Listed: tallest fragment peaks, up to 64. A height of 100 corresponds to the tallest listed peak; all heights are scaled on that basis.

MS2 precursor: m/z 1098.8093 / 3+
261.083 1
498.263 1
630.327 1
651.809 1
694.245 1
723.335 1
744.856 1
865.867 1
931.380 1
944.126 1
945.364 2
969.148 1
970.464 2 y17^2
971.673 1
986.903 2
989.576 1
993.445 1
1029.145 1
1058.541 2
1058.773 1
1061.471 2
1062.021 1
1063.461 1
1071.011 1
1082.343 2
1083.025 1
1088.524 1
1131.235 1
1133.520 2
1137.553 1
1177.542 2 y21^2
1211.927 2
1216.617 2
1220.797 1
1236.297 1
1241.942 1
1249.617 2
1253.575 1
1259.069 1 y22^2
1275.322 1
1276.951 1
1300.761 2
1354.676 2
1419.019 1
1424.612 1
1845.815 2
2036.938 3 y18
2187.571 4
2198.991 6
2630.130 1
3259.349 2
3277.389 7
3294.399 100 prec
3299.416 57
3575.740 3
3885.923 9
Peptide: DAMMSQNYSETPGPEVIVNNQC[Carbamidomethyl]STTNLQK with a potassium ion in place of a proton (+37.956 Da); the site is not settled
Confidence: possible

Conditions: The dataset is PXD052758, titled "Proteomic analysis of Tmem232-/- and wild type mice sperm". The sample is from Mus musculus. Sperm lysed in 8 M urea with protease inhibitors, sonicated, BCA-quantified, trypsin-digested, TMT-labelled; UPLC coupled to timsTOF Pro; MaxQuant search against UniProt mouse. For digestion, trypsin was used. These spectra were measured on timsTOF Pro. The software merged each recognised isotope cluster into one peak at charge 1.